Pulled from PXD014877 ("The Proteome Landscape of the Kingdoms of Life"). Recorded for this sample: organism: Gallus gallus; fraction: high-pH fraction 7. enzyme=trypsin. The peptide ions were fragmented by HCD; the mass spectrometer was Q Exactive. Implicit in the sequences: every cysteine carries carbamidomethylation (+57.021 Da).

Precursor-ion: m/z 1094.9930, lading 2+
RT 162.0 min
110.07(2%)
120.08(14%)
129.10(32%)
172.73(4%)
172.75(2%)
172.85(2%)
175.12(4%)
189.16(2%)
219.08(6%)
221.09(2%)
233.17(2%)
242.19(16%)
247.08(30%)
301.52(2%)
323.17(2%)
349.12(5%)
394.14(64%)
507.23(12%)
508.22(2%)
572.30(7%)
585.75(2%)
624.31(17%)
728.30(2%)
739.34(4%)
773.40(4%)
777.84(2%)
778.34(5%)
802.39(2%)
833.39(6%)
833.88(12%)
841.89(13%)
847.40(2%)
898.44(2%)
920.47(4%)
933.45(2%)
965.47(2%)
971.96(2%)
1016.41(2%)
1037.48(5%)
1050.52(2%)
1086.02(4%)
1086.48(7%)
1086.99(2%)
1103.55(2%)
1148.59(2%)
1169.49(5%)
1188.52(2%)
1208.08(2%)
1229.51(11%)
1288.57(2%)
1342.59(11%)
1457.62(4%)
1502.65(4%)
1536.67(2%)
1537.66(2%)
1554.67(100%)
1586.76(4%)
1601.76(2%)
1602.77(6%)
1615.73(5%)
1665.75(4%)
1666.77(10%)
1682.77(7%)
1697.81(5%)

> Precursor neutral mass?
Neutral mass = 2 × (m/z − 1.00728) = 2187.971 Da.

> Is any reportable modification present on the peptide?
Modifications to report: none.

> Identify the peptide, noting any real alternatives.
DMFLKPDLGCCLDFSTNR (confidence 0.99)

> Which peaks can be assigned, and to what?
175.12 y1, 624.31 y5, 739.34 y6, 1229.51 y10, 1342.59 y11, 1457.62 y12, 1554.67 y13, 777.84 y13²⁺, 1682.77 y14, 841.89 y14²⁺, 898.44 y15²⁺, 971.96 y16²⁺, 1037.48 y17²⁺, 247.08 b2, 394.14 b3, 507.23 b4, 847.40 b7, 1536.67 y13-H2O, 1537.66 y13-NH3, 1665.75 y14-NH3, 219.08 a2, 1086.48 parent-NH3²⁺, 242.19 int(LK), 120.08 imm(F)